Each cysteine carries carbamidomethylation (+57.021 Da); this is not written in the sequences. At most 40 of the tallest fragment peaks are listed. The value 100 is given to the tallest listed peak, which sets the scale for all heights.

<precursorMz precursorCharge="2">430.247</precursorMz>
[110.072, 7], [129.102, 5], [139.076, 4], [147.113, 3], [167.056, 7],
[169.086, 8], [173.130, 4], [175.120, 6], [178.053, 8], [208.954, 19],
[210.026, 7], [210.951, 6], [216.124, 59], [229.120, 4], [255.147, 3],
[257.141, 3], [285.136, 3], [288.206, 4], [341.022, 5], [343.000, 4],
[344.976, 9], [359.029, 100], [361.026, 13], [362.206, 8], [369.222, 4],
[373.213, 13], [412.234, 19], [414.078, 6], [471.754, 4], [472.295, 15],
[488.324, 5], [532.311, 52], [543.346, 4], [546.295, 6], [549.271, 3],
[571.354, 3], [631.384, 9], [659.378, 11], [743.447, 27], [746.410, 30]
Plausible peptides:
  LSLEELR: probable, 90%
Modified residues: none; Chemical formula: C37H66N10O13; Intensity explained: 12%; Bond coverage: 5 of 6; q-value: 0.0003; Protein: NADH:ubiquinone reductase (non-electrogenic) (CHLRE_19g750547v5, A0A2K3CNE3); Residues whose order the peaks leave open: none
Identified fragments:
a2+ 173.13
y1+ 175.12
y2+ 288.21
y4+ 546.30
y5+ 659.38
y6+ 746.41

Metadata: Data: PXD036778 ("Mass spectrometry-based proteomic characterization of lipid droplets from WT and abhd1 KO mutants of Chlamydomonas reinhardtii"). The sample under study is from Chlamydomonas reinhardtii. Recorded for this sample: material: isolated lipid droplets; treatment: nitrogen starvation; genotype: abhd1-1 knockout. The proteins were cleaved with trypsin. These spectra were measured on Q Exactive HF.